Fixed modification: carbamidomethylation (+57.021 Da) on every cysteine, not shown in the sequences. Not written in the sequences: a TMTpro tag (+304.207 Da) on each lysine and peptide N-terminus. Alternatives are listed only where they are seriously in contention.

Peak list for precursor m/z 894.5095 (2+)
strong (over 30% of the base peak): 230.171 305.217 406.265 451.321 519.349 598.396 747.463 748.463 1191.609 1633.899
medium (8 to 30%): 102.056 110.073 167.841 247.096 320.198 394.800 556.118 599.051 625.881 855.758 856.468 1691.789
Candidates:
* TLLDANEEFK	firm, 99%
Molecular formula: C68[13C]14H132N14[15N]4O25
Precursor mass error: +4.6 ppm
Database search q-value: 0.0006
From protein: Vesicle transport protein SEC20 (Bnip1, Q6QD59)
Location: 169-178
Observed mass: 1787.004 Da
Peak annotations: imm E = 102.06; intact tag = 305.22; b1 = 406.27; y1 = 451.32; b2 = 519.35; y2 = 598.40; b4 = 747.46; y4 = 856.47

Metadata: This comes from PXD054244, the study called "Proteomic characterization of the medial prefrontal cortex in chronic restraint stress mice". Sample origin: Mus musculus. Experimental condition: material: medial prefrontal cortex. Digestion enzyme: trypsin. Which instrument? Orbitrap Fusion Lumos.